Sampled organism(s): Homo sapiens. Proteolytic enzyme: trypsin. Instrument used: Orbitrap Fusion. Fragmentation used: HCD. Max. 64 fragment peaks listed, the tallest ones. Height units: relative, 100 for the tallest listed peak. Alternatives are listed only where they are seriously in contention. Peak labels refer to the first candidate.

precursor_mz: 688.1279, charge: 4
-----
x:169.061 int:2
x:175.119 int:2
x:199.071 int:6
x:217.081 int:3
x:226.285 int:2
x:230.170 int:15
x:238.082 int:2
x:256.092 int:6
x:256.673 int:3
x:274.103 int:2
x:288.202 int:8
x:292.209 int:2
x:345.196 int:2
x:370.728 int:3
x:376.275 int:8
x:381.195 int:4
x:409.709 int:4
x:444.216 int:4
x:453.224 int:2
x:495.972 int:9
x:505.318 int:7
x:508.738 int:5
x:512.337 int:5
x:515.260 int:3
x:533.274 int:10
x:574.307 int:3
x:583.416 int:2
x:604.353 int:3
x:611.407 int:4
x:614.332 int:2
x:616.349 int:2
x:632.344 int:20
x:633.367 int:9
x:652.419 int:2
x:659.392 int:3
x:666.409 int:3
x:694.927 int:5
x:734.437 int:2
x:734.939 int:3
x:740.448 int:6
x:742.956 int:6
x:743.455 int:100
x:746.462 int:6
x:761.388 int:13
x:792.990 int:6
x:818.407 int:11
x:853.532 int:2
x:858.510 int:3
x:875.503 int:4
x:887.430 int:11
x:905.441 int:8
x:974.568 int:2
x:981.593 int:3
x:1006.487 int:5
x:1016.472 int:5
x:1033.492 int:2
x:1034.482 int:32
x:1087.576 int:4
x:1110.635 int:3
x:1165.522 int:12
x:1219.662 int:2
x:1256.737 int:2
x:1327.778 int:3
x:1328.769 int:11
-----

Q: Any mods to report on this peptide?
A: Yes, namely a TMT 6/10/11-plex tag on the N-terminus, a TMT 6/10/11-plex tag on K13 and a TMT 6/10/11-plex tag on K19.

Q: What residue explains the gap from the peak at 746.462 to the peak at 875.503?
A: The residue mass of glutamate (E) is 129.043, which matches the gap of 129.041.

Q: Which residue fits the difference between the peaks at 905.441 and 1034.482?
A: Difference 129.041, in line with glutamate (E) (residue mass 129.043).

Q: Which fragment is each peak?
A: 376.275 is y1+, 505.318 is y2+, 746.462 is y4+, 875.503 is y5+, 974.568 is y6+, 694.927 is y8++, 743.455 is y9++, 495.972 is y9+++, 792.990 is y10++, 858.510 is y11++, 345.196 is b1+, 533.274 is b3+, 632.344 is b4+, 761.388 is b5+, 818.407 is b6+, 905.441 is b7+, 1034.482 is b8+, 1165.522 is b9+, 616.349 is y3-NH3+, 734.939 is y9-NH3++, 515.260 is b3-H2O+, 614.332 is b4-H2O+, 887.430 is b7-H2O+, 1016.472 is b8-H2O+, 604.353 is a4+, 1006.487 is a8+, 199.071 is int. SE-H2O, 217.081 is int. SE, 256.092 is int. EGS-H2O, 274.103 is int. EGS, 512.337 is int. PGK[+229.1629], 611.407 is int. VPGK[+229.1629], 740.448 is int. PGK[+229.1629]VE, 853.532 is int. PGK[+229.1629]VEL, 230.170 is cleaved tag

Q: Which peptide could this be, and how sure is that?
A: [+229.1629]-DTSVEGSEMVPGK[+229.1629]VELQEK[+229.1629]
ID confidence: secure, 99%
Runners-up: none found